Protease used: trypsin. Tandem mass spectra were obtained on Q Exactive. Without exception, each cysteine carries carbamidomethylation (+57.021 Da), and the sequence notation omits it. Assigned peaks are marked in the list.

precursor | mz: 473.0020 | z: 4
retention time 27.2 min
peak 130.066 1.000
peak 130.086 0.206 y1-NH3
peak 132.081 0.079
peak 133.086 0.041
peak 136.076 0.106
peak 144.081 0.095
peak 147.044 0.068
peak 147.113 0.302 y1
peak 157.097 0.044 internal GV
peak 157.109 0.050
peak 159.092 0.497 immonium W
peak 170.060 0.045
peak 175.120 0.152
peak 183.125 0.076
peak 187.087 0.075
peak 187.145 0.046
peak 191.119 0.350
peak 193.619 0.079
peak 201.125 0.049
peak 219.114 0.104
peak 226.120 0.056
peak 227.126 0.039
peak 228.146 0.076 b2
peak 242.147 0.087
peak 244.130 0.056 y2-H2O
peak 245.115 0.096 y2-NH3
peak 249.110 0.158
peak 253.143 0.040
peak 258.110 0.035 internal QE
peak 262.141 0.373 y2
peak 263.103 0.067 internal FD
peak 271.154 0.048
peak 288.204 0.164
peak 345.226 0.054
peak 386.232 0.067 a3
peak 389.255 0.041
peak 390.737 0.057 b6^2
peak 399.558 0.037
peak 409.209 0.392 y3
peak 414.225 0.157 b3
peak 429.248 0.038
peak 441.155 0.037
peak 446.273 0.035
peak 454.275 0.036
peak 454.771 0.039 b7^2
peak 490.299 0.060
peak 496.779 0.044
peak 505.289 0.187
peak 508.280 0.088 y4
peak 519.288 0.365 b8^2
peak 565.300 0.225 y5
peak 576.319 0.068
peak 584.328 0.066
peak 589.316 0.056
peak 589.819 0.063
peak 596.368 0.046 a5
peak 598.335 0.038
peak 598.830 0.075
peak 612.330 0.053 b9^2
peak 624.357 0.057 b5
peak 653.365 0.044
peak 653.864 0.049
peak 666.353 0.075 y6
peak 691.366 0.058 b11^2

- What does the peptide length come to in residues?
  Length: 15 residues.

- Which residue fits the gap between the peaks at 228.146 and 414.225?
  The gap equals 186.079 and corresponds to tryptophan (W), which has a residue mass of 186.079.

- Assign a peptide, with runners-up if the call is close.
  RAWPIRQEWTGVFDK (99%)

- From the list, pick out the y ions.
  y1, y2, y3, y4, y5 and y6.